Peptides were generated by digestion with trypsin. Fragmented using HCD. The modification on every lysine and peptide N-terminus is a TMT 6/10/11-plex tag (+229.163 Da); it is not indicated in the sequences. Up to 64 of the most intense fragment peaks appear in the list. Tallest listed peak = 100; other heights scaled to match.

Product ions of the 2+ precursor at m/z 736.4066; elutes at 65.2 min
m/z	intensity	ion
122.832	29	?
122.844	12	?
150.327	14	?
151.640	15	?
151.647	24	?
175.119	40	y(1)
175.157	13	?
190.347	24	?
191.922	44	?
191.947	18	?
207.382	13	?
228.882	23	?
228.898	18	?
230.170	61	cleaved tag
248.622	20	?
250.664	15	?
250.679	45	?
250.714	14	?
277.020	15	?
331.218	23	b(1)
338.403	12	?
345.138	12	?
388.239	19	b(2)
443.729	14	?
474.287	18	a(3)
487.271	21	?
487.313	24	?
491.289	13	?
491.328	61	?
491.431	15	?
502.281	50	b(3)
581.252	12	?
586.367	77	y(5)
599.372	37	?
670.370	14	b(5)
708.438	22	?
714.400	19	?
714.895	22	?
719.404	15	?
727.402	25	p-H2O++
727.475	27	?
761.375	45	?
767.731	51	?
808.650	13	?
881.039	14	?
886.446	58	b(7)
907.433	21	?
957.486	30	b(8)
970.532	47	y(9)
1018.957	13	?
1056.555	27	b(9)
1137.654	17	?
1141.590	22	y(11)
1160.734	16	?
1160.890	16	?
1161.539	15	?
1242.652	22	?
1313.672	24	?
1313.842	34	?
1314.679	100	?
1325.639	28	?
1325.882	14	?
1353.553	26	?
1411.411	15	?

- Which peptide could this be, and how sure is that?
    TGNPATDAVLQR: 0.99

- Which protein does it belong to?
  Uncharacterized protein (BWR10_08990, A0A0E3CMF0), residues 73 to 84.

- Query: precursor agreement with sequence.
  The computed m/z is 736.4069; the error is therefore -0.5 ppm.

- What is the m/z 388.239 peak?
  Identity of m/z 388.239: b(2) - the first 2 residues (TG), charge 1+.

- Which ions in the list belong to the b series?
  b1, b2, b3, b5, b7, b8 and b9.